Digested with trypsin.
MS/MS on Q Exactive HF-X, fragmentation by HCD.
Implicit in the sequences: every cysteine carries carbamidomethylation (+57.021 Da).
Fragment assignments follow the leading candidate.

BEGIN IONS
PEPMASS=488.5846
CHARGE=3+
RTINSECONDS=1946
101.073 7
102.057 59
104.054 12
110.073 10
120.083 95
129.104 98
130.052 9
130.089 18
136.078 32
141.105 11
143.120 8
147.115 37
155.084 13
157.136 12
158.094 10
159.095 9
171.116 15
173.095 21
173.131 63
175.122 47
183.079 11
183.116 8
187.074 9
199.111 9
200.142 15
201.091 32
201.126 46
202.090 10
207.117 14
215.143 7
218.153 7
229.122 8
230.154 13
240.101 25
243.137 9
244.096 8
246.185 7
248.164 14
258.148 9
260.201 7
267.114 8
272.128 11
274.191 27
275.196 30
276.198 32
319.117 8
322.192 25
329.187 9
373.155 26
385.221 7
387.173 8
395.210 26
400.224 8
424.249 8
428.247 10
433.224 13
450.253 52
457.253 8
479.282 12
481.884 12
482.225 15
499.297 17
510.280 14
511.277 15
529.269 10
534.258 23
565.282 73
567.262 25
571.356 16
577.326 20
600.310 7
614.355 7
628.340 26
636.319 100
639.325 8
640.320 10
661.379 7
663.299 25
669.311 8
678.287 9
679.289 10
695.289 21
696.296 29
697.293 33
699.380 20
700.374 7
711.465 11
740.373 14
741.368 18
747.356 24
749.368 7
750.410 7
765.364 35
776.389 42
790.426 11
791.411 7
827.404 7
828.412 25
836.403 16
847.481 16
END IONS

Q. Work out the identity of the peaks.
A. 101.073 = immonium Q, 102.057 = immonium E, 120.083 = immonium F, 158.094 = y1-17, 175.122 = y1, 183.116 = b2-17, 200.142 = b2, 272.128 = internal-AEA, 322.192 = y2, 329.187 = b3, 433.224 = y3-17, 450.253 = y3, 499.297 = b5, 565.282 = y4, 628.340 = b6, 636.319 = y5, 699.380 = b7, 747.356 = y6-18, 765.364 = y6, 836.403 = y7

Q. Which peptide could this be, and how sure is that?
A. AKEVAEAEADQFR - confident

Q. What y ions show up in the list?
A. y1, y2, y3, y4, y5, y6 and y7.

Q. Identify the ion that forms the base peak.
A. It is y5 at m/z 636.319: the last 5 residues (ADQFR), charge 1+.